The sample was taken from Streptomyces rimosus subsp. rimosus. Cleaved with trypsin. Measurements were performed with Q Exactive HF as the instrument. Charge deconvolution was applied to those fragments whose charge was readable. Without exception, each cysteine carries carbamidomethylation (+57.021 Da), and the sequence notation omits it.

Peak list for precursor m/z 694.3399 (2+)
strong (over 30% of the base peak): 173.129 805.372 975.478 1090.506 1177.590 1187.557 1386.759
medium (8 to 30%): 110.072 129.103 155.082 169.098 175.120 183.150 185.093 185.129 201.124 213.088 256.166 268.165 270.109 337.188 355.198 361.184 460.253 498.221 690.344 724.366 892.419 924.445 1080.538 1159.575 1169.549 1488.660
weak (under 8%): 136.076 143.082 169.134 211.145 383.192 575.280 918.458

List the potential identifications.
SLPDGLDTEVGER, firm, 99%

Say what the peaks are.
- 173.129: a2
- 175.120: y1
- 183.150: LP-CO internal
- 185.093: PD-CO internal
- 201.124: b2
- 211.145: LP internal
- 213.088: PD internal
- 270.109: PDG internal
- 361.184: y3
- 383.192: LPDG internal
- 460.253: y4
- 498.221: PDGLD internal
- 690.344: y6
- 805.372: y7
- 918.458: y8
- 975.478: y9
- 1090.506: y10
- 1169.549: y11-H2O
- 1187.557: y11

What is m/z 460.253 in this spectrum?
The annotation at m/z 460.253 is y4, which stands for the last 4 residues (VGER), charge 1+.

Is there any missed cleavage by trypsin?
Missed cleavages: none.